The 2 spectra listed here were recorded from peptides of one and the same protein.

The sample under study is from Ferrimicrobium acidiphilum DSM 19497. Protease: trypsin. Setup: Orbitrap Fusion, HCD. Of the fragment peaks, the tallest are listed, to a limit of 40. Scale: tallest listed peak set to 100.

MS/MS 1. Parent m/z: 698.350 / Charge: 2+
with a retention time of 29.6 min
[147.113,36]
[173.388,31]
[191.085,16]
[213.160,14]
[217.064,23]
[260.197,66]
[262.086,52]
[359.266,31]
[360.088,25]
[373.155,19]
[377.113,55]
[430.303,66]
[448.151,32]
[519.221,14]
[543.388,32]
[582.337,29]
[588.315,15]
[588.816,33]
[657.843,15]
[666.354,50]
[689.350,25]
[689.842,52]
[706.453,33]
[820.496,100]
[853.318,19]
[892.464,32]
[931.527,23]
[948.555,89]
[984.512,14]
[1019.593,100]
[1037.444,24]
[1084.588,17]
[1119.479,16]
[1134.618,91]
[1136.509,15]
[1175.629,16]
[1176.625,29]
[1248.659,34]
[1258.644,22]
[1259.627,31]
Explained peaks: 147.113 y1 +K | 260.197 y2 +I | 359.266 y3 +V | 430.303 y4 +A | 543.388 y5 +I | 706.453 y6 +Y | 820.496 y7 +N | 948.555 y8 +Q | 1019.593 y9 +A | 1134.618 y10 +D | 1248.659 y11 +N | 262.086 b2 +M[Oxidation]N | 377.113 b3 +D | 448.151 b4 +A | 853.318 b7 +QNY | 1037.444 b9 +IA | 1136.509 b10 +V | 931.527 y8-17 | 360.088 b3-17 | 1119.479 b10-17 | 666.354 prec-64(2+) | 689.350 prec-18(2+) | 689.842 prec-17(2+) | 213.160 internal-VI
Candidate: M[Oxidation]NDAQNYIAVIK
P(correct): 99%

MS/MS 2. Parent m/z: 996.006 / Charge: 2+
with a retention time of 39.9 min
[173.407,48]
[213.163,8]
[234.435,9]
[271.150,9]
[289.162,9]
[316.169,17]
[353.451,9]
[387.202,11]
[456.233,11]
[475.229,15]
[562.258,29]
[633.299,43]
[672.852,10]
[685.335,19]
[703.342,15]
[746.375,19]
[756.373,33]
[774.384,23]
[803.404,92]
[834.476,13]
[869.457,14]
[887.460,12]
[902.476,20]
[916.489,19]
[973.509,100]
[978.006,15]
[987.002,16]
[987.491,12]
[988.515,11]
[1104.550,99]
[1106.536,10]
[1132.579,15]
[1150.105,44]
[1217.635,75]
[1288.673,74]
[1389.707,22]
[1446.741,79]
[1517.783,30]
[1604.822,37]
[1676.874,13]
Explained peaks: 289.162 y2 +NR | 475.229 y4 +GE | 562.258 y5 +S | 633.299 y6 +A | 746.375 y7 +I | 803.404 y8 +G | 916.489 y9 +I | 973.509 y10 +G | 1104.550 y11 +M | 1217.635 y12 +I | 1288.673 y13 +A | 1389.707 y14 +T | 1446.741 y15 +G | 1517.783 y16 +A | 1604.822 y17 +S | 316.169 b3 +AIM | 387.202 b4 +A | 703.342 b8 | 774.384 b9 +A | 887.460 b10 +I | 271.150 y2-18 | 456.233 b5-18 | 685.335 b8-18 | 756.373 b9-18 | 869.457 b10-18 | 987.002 prec-18(2+) | 987.491 prec-17(2+)
Candidate: AIMASAGTAIMGIGIASGENR
P(correct): 99%

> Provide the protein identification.
Cell division protein FtsZ (ftsZ, A0A0D8FTN2).

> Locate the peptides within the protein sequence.
MNDAQNYIAVIK (1-12), AIMASAGTAIMGIGIASGENR (213-233).

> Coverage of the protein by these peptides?
In residues: 33 of 370, or 9%.